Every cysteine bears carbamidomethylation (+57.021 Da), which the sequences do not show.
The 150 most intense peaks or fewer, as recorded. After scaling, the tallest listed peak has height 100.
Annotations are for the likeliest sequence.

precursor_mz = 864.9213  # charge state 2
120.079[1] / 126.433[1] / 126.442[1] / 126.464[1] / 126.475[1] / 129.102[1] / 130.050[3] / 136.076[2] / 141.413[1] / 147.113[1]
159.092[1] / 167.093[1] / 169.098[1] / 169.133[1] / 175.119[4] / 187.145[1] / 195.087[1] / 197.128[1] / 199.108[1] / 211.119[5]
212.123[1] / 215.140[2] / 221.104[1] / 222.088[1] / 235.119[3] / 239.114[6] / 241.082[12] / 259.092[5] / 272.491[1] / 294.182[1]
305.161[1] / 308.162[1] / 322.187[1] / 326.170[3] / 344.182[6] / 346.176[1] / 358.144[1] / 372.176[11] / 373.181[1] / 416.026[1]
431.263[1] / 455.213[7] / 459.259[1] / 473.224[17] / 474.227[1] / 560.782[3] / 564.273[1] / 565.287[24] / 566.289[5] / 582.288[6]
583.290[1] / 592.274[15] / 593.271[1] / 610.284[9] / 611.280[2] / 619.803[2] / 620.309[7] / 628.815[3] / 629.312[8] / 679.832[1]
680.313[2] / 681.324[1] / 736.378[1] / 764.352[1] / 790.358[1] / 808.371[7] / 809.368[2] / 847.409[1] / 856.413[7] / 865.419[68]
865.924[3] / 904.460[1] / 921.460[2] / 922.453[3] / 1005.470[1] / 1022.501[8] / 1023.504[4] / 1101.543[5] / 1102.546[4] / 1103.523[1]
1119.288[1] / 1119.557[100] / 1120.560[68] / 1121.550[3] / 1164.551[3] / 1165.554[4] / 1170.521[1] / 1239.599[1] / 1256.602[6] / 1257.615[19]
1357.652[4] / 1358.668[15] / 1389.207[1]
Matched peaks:
* 175.119 = y1
* 322.187 = y2
* 565.287 = y4
* 680.313 = y5
* 1022.501 = y8
* 1119.557 = y9
* 1256.602 = y10
* 628.815 = y10^2
* 1357.652 = y11
* 130.050 = b1
* 259.092 = b2
* 372.176 = b3
* 473.224 = b4
* 610.284 = b5
* 921.460 = b8
* 1164.551 = b10
* 305.161 = y2-17
* 1005.470 = y8-17
* 1101.543 = y9-18
* 1239.599 = y10-17
* 619.803 = y10-18^2
* 241.082 = b2-18
* 455.213 = b4-18
* 592.274 = b5-18
* 344.182 = a3
* 582.288 = a5
* 856.413 = precursor-17^2
* 187.145 = internal IT-28
* 197.128 = internal IT-18
* 199.108 = internal PT
* 211.119 = internal TH-28
* 215.140 = internal IT
* 221.104 = internal TH-18
* 235.119 = internal HP
* 239.114 = internal TH
* 120.079 = F immonium
* 159.092 = W immonium
* 212.123 = internal TH-28 M+1
* 373.181 = b3 M+1
* 474.227 = b4 M+1
* 566.289 = y4 M+1
* 583.290 = a5 M+1
* 1023.504 = y8 M+1
* 1102.546 = y9-18 M+1
* 1120.560 = y9 M+1
* 1165.554 = b10 M+1
Likeliest peptide: [Acetyl]-SEITHPTIQDGWFR (very strong)
Modified residues: acetylation on the N-terminus
Intensity explained: 69%
From protein: PABS domain-containing protein (SMACR_06606, A0A8S8ZQ55)
Location: 2-15
Precursor neutral mass: 1727.828 Da

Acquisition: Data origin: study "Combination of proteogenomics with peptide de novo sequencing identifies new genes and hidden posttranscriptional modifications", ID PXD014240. The sample is from Sordaria macrospora. Recorded for this sample: strain: R19027 (wild type); genotype: wild type; genome: PRJNA391581; material: mycelium; time: 7 days; medium: BMM liquid medium; method: trypsin digestion, pH 8. The peptides come from proteins digested with trypsin.